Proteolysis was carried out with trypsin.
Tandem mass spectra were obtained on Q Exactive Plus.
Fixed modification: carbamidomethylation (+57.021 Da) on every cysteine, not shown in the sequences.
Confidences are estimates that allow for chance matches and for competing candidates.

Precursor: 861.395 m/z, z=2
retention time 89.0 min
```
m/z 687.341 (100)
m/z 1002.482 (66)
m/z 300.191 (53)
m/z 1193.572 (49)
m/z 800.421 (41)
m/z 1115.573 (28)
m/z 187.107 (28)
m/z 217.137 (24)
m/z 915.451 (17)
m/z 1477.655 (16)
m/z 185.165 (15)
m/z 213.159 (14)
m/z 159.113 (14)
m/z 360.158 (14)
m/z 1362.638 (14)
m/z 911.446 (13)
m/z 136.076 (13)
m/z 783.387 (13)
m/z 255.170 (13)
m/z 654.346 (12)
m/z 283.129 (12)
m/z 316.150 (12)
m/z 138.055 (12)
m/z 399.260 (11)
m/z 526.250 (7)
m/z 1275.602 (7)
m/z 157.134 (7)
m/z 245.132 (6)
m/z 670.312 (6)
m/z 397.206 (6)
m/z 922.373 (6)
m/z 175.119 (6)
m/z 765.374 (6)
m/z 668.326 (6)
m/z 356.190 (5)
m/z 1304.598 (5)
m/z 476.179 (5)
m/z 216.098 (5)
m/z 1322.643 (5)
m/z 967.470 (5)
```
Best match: MLDSCISDIPTGQER (secure, 99%)
Calculated mass: 1720.7760 Da
Intensity explained: 55%
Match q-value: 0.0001
From protein: Phosphotransferase (PBANKA_1122900, A0A509AM85)
Precursor neutral mass: 1720.775 Da
Order taken from the database: M1-L2, P10-E14
Annotated peaks: 175.119 y1+; 217.137 a2+; 245.132 b2+; 316.150 internal LDS; 360.158 b3+; 476.179 internal LDSC; 670.312 y6-NH3+; 687.341 y6+; 783.387 y7-NH3+; 800.421 y7+; 915.451 y8+; 922.373 b8+; 1002.482 y9+; 1115.573 y10+; 1275.602 y11+; 1362.638 y12+; 1477.655 y13+